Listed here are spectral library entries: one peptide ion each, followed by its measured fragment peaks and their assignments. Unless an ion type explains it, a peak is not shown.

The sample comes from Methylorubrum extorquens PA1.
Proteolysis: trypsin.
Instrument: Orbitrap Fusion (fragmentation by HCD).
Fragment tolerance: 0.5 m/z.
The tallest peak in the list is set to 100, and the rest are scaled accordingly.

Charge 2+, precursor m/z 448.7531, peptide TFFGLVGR
120.17	25	imm(F)
175.19	5	y1
215.12	2	y2-NH3
221.12	100	a2
232.17	4	y2
249.03	17	b2
331.21	6	y3
444.32	8	y4
501.30	34	y5
502.22	6	y5 isotope
566.40	3	b5
648.41	68	y6
649.42	19	y6 isotope
Match confidence: near certain, 99%

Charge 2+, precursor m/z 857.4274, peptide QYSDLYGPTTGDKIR
175.25	16	y1
275.12	11	b2-NH3
416.32	16	y3
444.53	17	y8^2+
477.21	36	b4-NH3
478.17	10	b4-NH3 isotope
554.28	7	y10^2+
588.39	10	y5
589.42	11	b5-H2O
590.28	17	b5-NH3
607.33	14	b5
689.48	15	y6
712.08	17	y13^2+
753.40	9	b6-NH3
793.70	11	y14^2+
848.81	100	parent-H2O^2+
887.55	23	y8
944.56	87	y9
1107.72	26	y10
1108.60	29	b10-H2O
1109.74	13	b10-H2O isotope
1220.59	14	y11
1422.72	10	y13
1423.81	8	y13 isotope
Match confidence: near certain, 99%

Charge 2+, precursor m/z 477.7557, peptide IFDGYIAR
120.14	100	imm(F)
136.18	7	imm(Y)
157.15	4	y1-H2O
175.12	8	y1
233.11	66	a2
246.14	10	y2
261.11	11	b2
359.15	8	y3
376.27	4	b3
405.23	2	a4
522.30	4	y4
579.32	56	y5
580.21	8	y5 isotope
694.43	92	y6
695.51	19	y6 isotope
841.48	29	y7
842.41	9	y7 isotope
Match confidence: near certain, 99%

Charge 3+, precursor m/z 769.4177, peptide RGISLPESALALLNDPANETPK
129.17	11	a1 or y1-H2O
147.08	11	y1
227.17	15	y2-NH3
244.13	15	y2
345.23	26	y3
378.63	9	y7^2+
456.45	84	b9^2+
513.00	100	b10^2+
527.35	23	b5
528.44	9	b5 isotope
548.24	56	b11^2+
605.22	10	b12^2+
606.26	12	y11^2+ or b6-H2O
756.35	59	y7
757.34	16	y7 isotope
822.45	8	b8-H2O
842.37	11	y16^2+
871.57	16	y8
911.64	68	b9
912.62	28	b9 isotope
985.56	38	y9
1024.51	17	b10
1095.64	29	b11
1096.73	16	b11 isotope
1098.61	25	y10
1099.57	18	y10 isotope
1211.65	9	y11
Match confidence: near certain, 99%